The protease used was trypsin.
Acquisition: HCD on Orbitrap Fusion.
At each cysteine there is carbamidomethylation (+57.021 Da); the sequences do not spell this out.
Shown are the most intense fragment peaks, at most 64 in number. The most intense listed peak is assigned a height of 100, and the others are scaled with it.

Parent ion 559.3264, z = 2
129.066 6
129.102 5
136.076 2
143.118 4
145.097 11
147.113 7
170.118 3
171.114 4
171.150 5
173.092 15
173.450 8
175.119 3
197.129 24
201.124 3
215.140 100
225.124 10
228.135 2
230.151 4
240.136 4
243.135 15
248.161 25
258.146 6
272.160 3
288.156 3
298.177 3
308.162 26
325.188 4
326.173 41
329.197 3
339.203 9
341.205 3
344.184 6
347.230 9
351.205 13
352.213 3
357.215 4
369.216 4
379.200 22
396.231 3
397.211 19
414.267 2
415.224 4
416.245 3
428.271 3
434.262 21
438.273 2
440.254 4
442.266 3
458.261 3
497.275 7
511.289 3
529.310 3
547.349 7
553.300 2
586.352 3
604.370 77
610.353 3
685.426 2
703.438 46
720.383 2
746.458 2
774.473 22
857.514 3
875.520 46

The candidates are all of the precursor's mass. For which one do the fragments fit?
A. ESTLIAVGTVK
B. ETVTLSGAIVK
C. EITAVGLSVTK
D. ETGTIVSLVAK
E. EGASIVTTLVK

Answer: C, EITAVGLSVTK. Match counts for b and y ions: 2 for A, 1 for B, 12 for C, 1 for D and 1 for E.

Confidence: 99%
Ions assigned:
* 215.14 = a2
* 604.37 = y6
* 875.52 = y9
* 703.44 = y7
* 326.17 = b3-H2O
* 248.16 = y2
* 774.47 = y8
* 434.26 = y4
* 397.21 = b4-H2O
* 243.14 = b2
* 173.09 = internal-TA
* 145.10 = internal-TA-CO
* 225.12 = b2-H2O
* 347.23 = y3
* 547.35 = y5
* 147.11 = y1
* 344.18 = b3
* 258.15 = internal-GLS
* 129.10 = y1-H2O
* 171.11 = internal-AV
* 143.12 = internal-AV-CO
* 240.14 = internal-GLS-H2O
* 357.22 = internal-VGLS
* 230.15 = y2-H2O
* 415.22 = b4
* 272.16 = internal-TAV
* 288.16 = internal-SVT
* 857.51 = y9-H2O
* 201.12 = internal-LS
* 586.35 = y6-H2O
* 553.30 = b6-H2O
* 685.43 = y7-H2O
* 228.14 = internal-AVG